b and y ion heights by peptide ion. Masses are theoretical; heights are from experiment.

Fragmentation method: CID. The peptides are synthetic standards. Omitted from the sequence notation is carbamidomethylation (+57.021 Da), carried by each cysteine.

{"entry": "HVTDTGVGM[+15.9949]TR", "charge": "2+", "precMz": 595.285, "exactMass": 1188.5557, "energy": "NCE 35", "ions": {"237.135": [5000, "b2"], "276.167": [700, "y2"], "338.182": [400, "b3"], "426.698": [100, "y8 2+"], "453.209": [1400, "b4"], "480.223": [1200, "y4"], "526.756": [400, "y10 2+"], "554.257": [1801, "b5"], "579.292": [100, "y5"], "611.278": [200, "b6"], "636.313": [900, "y6"], "710.347": [600, "b7"], "737.361": [2000, "y7"], "767.368": [100, "b8"], "852.388": [900, "y8"], "953.436": [10000, "y9"], "1052.504": [1000, "y10"]}}

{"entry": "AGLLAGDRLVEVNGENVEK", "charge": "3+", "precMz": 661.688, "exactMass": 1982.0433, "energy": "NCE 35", "ions": {"242.150": [1300, "b3"], "276.155": [600, "y2"], "355.234": [1600, "b4"], "375.224": [200, "y3"], "377.714": [300, "b8 2+"], "395.190": [400, "y7 2+"], "426.271": [2700, "b5"], "434.256": [1600, "b9 2+"], "444.725": [1200, "y8 2+"], "483.293": [3799, "b6"], "489.267": [900, "y4"], "509.246": [1200, "y9 2+"], "548.311": [4399, "b11 2+"], "558.780": [800, "y10 2+"], "598.320": [6499, "b7"], "615.322": [200, "y11 2+"], "618.309": [1100, "y5"], "654.867": [700, "b13 2+"], "675.331": [3799, "y6"], "683.378": [600, "b14 2+"], "693.373": [200, "y12 2+"], "747.899": [500, "b15 2+"], "750.886": [300, "y13 2+"], "754.421": [700, "b8"], "779.397": [10000, "y14 2+"], "789.374": [4800, "y7"], "804.921": [400, "b16 2+"], "814.916": [8599, "y15 2+"], "854.455": [2300, "b17 2+"], "867.505": [2200, "b9"], "871.458": [4299, "y16 2+"], "888.442": [1700, "y8"], "918.976": [2800, "b18 2+"], "928.000": [200, "y17 2+"], "956.510": [300, "y18 2+"], "966.573": [2200, "b10"], "1017.485": [3101, "y9"], "1095.616": [1600, "b11"], "1116.553": [300, "y10"], "1194.684": [300, "b12"]}}

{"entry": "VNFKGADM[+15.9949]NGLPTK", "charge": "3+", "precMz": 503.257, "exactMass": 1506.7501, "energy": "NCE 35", "ions": {"147.113": [300, "y1"], "173.110": [300, "y3 2+"], "214.119": [200, "b2"], "229.652": [200, "y4 2+"], "245.145": [200, "b4 2+"], "248.160": [1300, "y2"], "258.163": [200, "y5 2+"], "309.174": [300, "b6 2+"], "315.184": [500, "y6 2+"], "345.213": [10000, "y3"], "361.187": [500, "b3"], "366.687": [500, "b7 2+"], "388.702": [1899, "y7 2+"], "440.205": [2700, "b8 2+"], "446.216": [3899, "y8 2+"], "458.297": [2800, "y4"], "481.734": [3701, "y9 2+"], "489.282": [4299, "b4"], "497.227": [300, "b9 2+"], "510.245": [1100, "y10 2+"], "515.319": [3301, "y5"], "525.737": [1300, "b10 2+"], "546.303": [600, "b5"], "574.292": [1899, "y11 2+"], "582.279": [3899, "b11 2+"], "617.341": [1801, "b6"], "629.362": [4099, "y6"], "630.806": [1600, "b12 2+"], "647.827": [700, "y12 2+"], "681.330": [900, "b13 2+"], "704.848": [4800, "y13 2+"], "732.367": [1600, "b7"], "776.397": [500, "y7"], "879.403": [300, "b8"], "891.424": [300, "y8"]}}

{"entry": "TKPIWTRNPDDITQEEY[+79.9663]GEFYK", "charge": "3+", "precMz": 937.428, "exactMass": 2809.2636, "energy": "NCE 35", "ions": {"457.245": [200, "y3"], "605.322": [300, "b10 2+"], "643.309": [200, "y5"], "662.836": [500, "b11 2+"], "687.268": [100, "y10 2+"], "719.378": [500, "b12 2+"], "769.902": [400, "b13 2+"], "833.931": [400, "b14 2+"], "883.515": [100, "b7"], "886.338": [400, "y6"], "898.452": [200, "b15 2+"], "907.364": [200, "y14 2+"], "962.974": [200, "b16 2+"], "964.385": [100, "y15 2+"], "997.558": [300, "b8"], "1015.381": [300, "y7"], "1042.436": [200, "y16 2+"], "1084.488": [100, "b17 2+"], "1092.960": [300, "y17 2+"], "1144.423": [100, "y8"], "1177.521": [300, "b19 2+"], "1185.999": [800, "y18 2+"], "1209.637": [200, "b10"], "1242.541": [1500, "y19 2+"], "1251.055": [400, "b20 2+"], "1291.068": [10000, "y20 2+"], "1324.664": [100, "b11"], "1332.586": [200, "b21 2+"], "1373.530": [500, "y10"], "1437.749": [200, "b12"], "1486.614": [400, "y11"], "1601.641": [200, "y12"]}}

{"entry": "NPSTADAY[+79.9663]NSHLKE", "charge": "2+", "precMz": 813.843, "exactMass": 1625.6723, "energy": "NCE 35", "ions": {"276.155": [700, "y2"], "299.135": [200, "b3"], "389.239": [800, "y3"], "400.183": [200, "b4"], "471.220": [500, "b5"], "485.705": [100, "y7 2+"], "521.224": [500, "y8 2+"], "526.298": [900, "y4"], "578.737": [300, "y9 2+"], "586.247": [1200, "b6"], "613.330": [800, "y5"], "614.256": [300, "y10 2+"], "619.727": [400, "b11 2+"], "657.284": [500, "b7"], "664.780": [1000, "y11 2+"], "676.269": [1000, "b12 2+"], "708.296": [10000, "y12 2+"], "727.373": [1200, "y6"], "740.317": [4800, "b13 2+"], "756.822": [6001, "y13 2+"], "900.313": [700, "b8"], "970.403": [2800, "y7"], "1014.356": [300, "b9"], "1041.440": [3501, "y8"], "1101.388": [400, "b10"], "1156.467": [3899, "y9"], "1227.504": [3101, "y10"], "1238.447": [1200, "b11"], "1328.552": [2600, "y11"], "1351.531": [1899, "b12"], "1415.584": [600, "y12"]}}

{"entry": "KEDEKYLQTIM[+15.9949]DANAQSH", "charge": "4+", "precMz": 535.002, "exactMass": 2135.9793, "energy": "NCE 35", "ions": {"156.077": [200, "y1"], "221.606": [100, "y4 2+"], "243.109": [200, "y2"], "278.627": [400, "y5 2+"], "371.167": [500, "y3"], "416.887": [300, "b10 3+"], "442.204": [1400, "y4"], "445.177": [300, "y8 2+"], "453.732": [400, "b7 2+"], "465.899": [2600, "b11 3+"], "502.214": [100, "b4"], "504.241": [5000, "b12 3+"], "517.761": [900, "b8 2+"], "527.920": [400, "b13 3+"], "556.247": [6001, "y5"], "565.935": [1000, "b14 3+"], "568.285": [600, "b9 2+"], "589.614": [2000, "b15 3+"], "616.272": [200, "y11 2+"], "624.827": [2200, "b10 2+"], "627.284": [200, "y6"], "661.311": [100, "b17 3+"], "698.345": [1000, "b11 2+"], "742.311": [400, "y7"], "755.858": [10000, "b12 2+"], "791.377": [1400, "b13 2+"], "848.398": [400, "b14 2+"], "889.347": [100, "y8"], "940.428": [300, "y16 2+"]}}

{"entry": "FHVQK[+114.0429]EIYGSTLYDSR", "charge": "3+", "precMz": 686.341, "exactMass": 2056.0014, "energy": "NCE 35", "ions": {"256.634": [200, "b4 2+"], "262.151": [2900, "y2"], "285.135": [2100, "b2"], "377.178": [900, "y3"], "384.203": [1600, "b3"], "421.206": [100, "y7 2+"], "442.225": [600, "b6 2+"], "449.717": [100, "y8 2+"], "498.767": [3601, "b7 2+"], "512.262": [1700, "b4"], "531.249": [1300, "y9 2+"], "540.241": [6099, "y4"], "580.298": [6499, "b8 2+"], "587.791": [600, "y10 2+"], "608.809": [3101, "b9 2+"], "652.312": [1600, "y11 2+"], "653.325": [5400, "y5"], "702.849": [2200, "b11 2+"], "754.373": [2700, "y6"], "759.391": [5898, "b12 2+"], "773.381": [800, "y12 2+"], "837.410": [600, "y13 2+"], "840.923": [800, "b13 2+"], "841.405": [3401, "y7"], "883.442": [1200, "b6"], "886.944": [2900, "y14 2+"], "898.427": [10000, "y8"], "941.952": [300, "b15 2+"], "955.474": [100, "y15 2+"], "996.526": [1899, "b7"], "1061.490": [3899, "y9"], "1159.589": [400, "b8"], "1174.574": [200, "y10"], "1216.611": [200, "b9"], "1303.616": [200, "y11"]}}

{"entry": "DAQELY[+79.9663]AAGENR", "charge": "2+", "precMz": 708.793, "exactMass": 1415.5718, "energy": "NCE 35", "ions": {"289.162": [1801, "y2"], "315.130": [700, "b3"], "418.204": [2600, "y3"], "444.173": [1801, "b4"], "475.226": [10000, "y4"], "487.211": [200, "y8 2+"], "546.263": [3401, "y5"], "551.732": [200, "y9 2+"], "557.257": [3601, "b5"], "615.761": [3201, "y10 2+"], "617.300": [5000, "y6"], "651.280": [1000, "y11 2+"], "800.286": [2900, "b6"], "860.330": [7798, "y7"], "871.323": [2900, "b7"], "942.360": [7900, "b8"], "973.414": [3701, "y8"], "999.382": [2400, "b9"], "1102.456": [1600, "y9"], "1128.425": [2300, "b10"], "1242.467": [600, "b11"]}}

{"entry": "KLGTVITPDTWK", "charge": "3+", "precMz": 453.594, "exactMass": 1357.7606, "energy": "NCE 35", "ions": {"306.708": [2300, "b6 2+"], "323.663": [9702, "y5 2+"], "357.231": [8599, "b7 2+"], "374.187": [5400, "y6 2+"], "400.255": [300, "b4"], "405.758": [200, "b8 2+"], "430.729": [1801, "y7 2+"], "434.240": [200, "y3"], "463.271": [200, "b9 2+"], "499.324": [4399, "b5"], "513.795": [100, "b10 2+"], "549.267": [400, "y4"], "606.835": [1000, "b11 2+"], "612.408": [4199, "b6"], "615.840": [400, "y11 2+"], "646.320": [10000, "y5"], "713.456": [3899, "b7"], "747.367": [4299, "y6"], "860.451": [200, "y7"]}}

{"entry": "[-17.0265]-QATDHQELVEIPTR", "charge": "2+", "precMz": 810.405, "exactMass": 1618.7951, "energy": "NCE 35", "ions": {"276.167": [200, "y2"], "373.219": [9399, "y3"], "486.303": [10000, "y4"], "536.210": [3701, "b5"], "611.333": [5298, "y10 2+"], "615.346": [8301, "y5"], "664.269": [5400, "b6"], "668.846": [800, "y11 2+"], "714.414": [6699, "y6"], "719.370": [800, "y12 2+"], "754.889": [100, "y13 2+"], "793.311": [6602, "b7"], "827.499": [5801, "y7"], "906.395": [6899, "b8"], "956.541": [7900, "y8"], "1005.464": [6802, "b9"], "1084.600": [7100, "y9"], "1134.506": [10000, "b10"], "1221.659": [300, "y10"], "1247.590": [8101, "b11"], "1445.691": [200, "b13"]}}

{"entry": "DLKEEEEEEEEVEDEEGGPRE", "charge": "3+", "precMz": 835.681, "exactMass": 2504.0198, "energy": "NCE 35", "ions": {"258.132": [337, "y5 2+"], "304.162": [337, "y2"], "308.153": [337, "b5 2+"], "357.213": [225, "b3"], "372.674": [112, "b6 2+"], "387.175": [225, "y7 2+"], "401.214": [3821, "y3"], "437.195": [112, "b7 2+"], "458.236": [4046, "y4"], "486.256": [674, "b4"], "501.717": [337, "b8 2+"], "509.210": [337, "y9 2+"], "515.257": [7866, "y5"], "558.744": [1011, "y10 2+"], "566.238": [674, "b9 2+"], "615.298": [899, "b5"], "623.265": [786, "y11 2+"], "630.759": [786, "b10 2+"], "644.300": [6177, "y6"], "687.786": [786, "y12 2+"], "695.281": [4380, "b11 2+"], "744.341": [4493, "b6"], "752.308": [1348, "y13 2+"], "773.342": [2584, "y7"], "809.336": [6292, "b13 2+"], "866.850": [1011, "b14 2+"], "873.384": [899, "b7"], "888.369": [5617, "y8"], "931.371": [5280, "b15 2+"], "945.872": [562, "y16 2+"], "995.892": [10000, "b16 2+"], "1002.426": [1573, "b8"], "1010.393": [1236, "y17 2+"], "1017.412": [4493, "y9"], "1024.403": [7416, "b17 2+"], "1052.914": [8760, "b18 2+"], "1074.914": [899, "y18 2+"], "1101.440": [1236, "b19 2+"], "1116.480": [1461, "y10"], "1131.469": [1011, "b9"], "1138.962": [225, "y19 2+"], "1179.491": [5055, "b20 2+"], "1195.504": [449, "y20 2+"], "1260.511": [786, "b10"], "1374.566": [225, "y12"], "1389.554": [1348, "b11"], "1488.622": [449, "b12"]}}